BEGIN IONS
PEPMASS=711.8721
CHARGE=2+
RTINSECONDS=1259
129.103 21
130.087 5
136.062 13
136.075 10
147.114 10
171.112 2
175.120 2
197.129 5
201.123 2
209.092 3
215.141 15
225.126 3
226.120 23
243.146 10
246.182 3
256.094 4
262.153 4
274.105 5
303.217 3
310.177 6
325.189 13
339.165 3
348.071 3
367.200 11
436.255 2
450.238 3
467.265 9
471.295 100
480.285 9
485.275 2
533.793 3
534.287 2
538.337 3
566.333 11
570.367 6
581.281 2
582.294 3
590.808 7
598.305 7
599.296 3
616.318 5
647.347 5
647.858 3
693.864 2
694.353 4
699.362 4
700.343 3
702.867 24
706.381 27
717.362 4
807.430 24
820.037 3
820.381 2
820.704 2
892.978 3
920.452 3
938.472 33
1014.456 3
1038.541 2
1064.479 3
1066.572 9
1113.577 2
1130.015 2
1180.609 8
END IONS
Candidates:
- ELNKMTPELGYK [confident]
Precursor error: +5.1 ppm
Matched intensity: 55%
Backbone bonds with an ion: 10 of 11
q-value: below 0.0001
Precursor neutral mass: 1421.730 Da
Ions assigned:
mz,ion
129.103,y1-H2O
130.087,y1-NH3
136.075,imm. Y
147.114,y1
171.112,LG internal
215.141,a2
225.126,b2-H2O
243.146,NK internal
310.177,y2
339.165,b3-H2O
367.200,y3
467.265,b4-H2O
480.285,y4
485.275,b4
533.793,y9 2+
582.294,y10-NH3 2+
590.808,y10 2+
598.305,b5-H2O
599.296,b5-NH3
616.318,b5
647.347,y11 2+
699.362,b6-H2O
700.343,b6-NH3
702.867,precursor-H2O 2+
706.381,y6
717.362,b6
807.430,y7
920.452,y8-H2O
938.472,y8
1038.541,b9-H2O
1066.572,y9
1113.577,b10
1180.609,y10

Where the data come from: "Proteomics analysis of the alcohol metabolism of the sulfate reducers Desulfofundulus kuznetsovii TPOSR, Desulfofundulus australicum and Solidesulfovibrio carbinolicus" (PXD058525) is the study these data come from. Experimental condition: material: cells; genotype: wild type; treatment: electron donor: methanol; dose: 20 mM; medium: sulfate basal medium with cobalt and vitamin B12; time: mid-exponential phase. The proteins had been digested by trypsin. Acquisition details: instrument Orbitrap Exploris 480, fragmentation HCD.